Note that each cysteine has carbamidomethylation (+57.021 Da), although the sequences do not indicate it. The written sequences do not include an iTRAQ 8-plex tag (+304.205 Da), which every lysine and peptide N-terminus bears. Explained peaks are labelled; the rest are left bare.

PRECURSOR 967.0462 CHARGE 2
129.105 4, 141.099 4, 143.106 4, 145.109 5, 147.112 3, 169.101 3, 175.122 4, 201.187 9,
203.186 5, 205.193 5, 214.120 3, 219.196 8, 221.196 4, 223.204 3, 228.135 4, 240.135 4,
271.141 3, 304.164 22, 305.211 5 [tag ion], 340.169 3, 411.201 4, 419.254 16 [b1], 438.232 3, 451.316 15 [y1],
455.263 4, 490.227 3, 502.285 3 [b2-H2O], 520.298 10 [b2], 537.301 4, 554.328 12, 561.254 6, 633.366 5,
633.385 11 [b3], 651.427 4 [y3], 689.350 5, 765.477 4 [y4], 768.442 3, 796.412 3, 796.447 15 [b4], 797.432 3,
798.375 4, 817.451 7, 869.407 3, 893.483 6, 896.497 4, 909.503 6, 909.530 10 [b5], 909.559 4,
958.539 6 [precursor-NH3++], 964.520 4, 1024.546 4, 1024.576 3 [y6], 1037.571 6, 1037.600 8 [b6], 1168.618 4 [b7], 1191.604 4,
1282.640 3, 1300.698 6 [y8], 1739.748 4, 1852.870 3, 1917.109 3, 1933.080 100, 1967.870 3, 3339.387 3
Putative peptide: NTLYLQMNSLK - 50% or NTIYLQMNSLK - 50%
Observed mass: 1932.078 Da

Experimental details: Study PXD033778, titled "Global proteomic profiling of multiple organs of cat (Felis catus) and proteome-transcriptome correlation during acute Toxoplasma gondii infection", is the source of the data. The biological source of the sample is Felis catus. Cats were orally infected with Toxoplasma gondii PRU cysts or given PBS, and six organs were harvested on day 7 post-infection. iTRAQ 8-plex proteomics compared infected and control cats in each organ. Sample details: time: 7 days post-infection. Digestion was done with trypsin. Instrument of acquisition: TripleTOF 5600.